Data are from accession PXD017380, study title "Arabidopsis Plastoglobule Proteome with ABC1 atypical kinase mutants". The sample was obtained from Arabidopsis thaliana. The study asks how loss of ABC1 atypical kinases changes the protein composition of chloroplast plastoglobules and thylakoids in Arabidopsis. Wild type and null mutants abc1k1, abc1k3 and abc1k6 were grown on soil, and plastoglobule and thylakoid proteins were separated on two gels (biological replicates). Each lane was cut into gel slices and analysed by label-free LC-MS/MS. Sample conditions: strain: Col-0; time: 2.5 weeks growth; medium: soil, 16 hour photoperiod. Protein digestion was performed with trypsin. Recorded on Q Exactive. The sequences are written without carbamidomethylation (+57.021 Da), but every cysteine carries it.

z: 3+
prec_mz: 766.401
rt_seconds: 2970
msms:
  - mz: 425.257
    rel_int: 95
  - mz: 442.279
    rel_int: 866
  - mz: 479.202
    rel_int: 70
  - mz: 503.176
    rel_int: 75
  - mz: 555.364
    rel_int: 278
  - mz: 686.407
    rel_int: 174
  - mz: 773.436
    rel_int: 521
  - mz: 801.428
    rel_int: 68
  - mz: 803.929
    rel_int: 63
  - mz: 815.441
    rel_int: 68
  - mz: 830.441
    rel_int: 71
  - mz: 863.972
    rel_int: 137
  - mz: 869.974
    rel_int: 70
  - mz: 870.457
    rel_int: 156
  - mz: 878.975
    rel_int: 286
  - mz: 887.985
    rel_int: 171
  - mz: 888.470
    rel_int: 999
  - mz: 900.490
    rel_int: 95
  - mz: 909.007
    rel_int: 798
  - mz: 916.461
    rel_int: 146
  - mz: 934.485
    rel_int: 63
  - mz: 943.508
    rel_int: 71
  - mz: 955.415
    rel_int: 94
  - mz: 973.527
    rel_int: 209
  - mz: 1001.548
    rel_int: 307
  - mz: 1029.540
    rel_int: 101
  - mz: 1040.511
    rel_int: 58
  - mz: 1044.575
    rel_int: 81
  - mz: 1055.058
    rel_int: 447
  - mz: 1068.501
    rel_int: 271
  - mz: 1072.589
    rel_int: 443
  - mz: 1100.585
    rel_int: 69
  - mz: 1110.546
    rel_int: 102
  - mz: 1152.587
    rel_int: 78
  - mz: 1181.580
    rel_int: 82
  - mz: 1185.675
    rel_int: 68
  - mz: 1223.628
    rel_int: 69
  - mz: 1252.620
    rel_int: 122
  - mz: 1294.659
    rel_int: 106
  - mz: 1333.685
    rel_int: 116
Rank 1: SVYEPLQTGLIAIDSMIPIGR and an aluminium ion in place of three protons (+23.958 Da), position not fixed by the fragments (prob. 40%)
Observed mass: 2296.181 Da
Identified fragments: 425.257 y4-NH3; 442.279 y4; 503.176 b4; 555.364 y5; 686.407 y6; 773.436 y7; 870.457 y8-H2O; 888.470 y8; 1001.548 y9; 1072.589 y10; 1185.675 y11